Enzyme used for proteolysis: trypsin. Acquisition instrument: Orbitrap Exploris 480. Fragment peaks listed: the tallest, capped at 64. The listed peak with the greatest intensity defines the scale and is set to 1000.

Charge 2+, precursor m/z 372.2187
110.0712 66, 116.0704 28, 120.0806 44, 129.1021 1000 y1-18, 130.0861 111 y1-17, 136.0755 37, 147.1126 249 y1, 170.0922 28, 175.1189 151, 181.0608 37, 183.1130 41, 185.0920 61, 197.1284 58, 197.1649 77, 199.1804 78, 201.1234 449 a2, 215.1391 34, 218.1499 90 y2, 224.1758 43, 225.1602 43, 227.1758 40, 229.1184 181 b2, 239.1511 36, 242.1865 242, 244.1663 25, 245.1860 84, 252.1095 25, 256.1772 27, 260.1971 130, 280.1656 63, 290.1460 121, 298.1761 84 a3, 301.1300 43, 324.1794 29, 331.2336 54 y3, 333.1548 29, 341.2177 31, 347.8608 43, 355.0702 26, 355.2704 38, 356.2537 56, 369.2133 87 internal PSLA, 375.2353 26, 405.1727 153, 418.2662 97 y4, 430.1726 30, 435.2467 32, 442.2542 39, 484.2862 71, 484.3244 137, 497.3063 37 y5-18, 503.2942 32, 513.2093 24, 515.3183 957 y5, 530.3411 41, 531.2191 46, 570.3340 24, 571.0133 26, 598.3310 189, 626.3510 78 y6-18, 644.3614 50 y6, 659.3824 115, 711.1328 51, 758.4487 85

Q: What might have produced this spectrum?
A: VEPSLAK 99%